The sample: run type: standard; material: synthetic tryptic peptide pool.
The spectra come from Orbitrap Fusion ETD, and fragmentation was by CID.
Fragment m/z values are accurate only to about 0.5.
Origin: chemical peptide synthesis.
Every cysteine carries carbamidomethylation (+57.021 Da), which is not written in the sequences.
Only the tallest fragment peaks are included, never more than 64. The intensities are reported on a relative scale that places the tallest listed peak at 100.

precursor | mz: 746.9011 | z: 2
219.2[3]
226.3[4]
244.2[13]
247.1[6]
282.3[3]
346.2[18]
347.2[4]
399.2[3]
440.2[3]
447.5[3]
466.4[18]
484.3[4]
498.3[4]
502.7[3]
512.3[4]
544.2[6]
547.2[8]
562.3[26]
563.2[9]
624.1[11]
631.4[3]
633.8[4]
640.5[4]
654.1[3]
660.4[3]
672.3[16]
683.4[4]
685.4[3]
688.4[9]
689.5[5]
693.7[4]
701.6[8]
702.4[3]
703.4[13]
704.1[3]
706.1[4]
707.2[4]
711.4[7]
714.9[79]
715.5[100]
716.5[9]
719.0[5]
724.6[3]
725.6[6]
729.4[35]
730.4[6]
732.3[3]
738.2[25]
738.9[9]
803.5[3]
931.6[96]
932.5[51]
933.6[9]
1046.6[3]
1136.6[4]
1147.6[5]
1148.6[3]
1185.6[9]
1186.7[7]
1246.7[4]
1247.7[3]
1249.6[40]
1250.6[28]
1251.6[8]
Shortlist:
  M(+15.99)VVTDPRYSALPK: 0.99
PTMs: oxidation on M1
Molecular formula: C66H109N17O20S
Theoretical neutral mass: 1491.7756 Da
Precursor mass error: +8.1 ppm
Matched intensity: 48%
Bond coverage: 6 of 12
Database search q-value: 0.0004
Precursor neutral mass: 1491.788 Da
Order not fixed by the main ion series: M1-V2, P6-A10, P12-K13
Interpreted peaks:
| m/z | ion |
|---|---|
| 931.6 | y(8) |
| 932.5 | y(8) isotope |
| 1249.6 | b(11) |
| 1250.6 | b(11) isotope |
| 562.3 | b(5) |
| 738.2 | parent-H2O²⁺ |
| 466.4 | y(8)²⁺ |
| 346.2 | b(3) |
| 244.2 | y(2) |
| 624.1 | y(11)²⁺ |
| 738.9 | parent-NH3²⁺ |
| 563.2 | b(5) isotope |
| 544.2 | b(5)-H2O |
| 247.1 | b(2) |
| 1147.6 | y(10) |
| 1246.7 | y(11) |
| 498.3 | y(5)-NH3 |
| 1136.6 | b(10) |
| 1148.6 | y(10) isotope |
| 1046.6 | y(9) |
| 219.2 | a(2) |
| 1247.7 | y(11) isotope |
| 660.4 | y(6)-H2O |
| 631.4 | a(6) |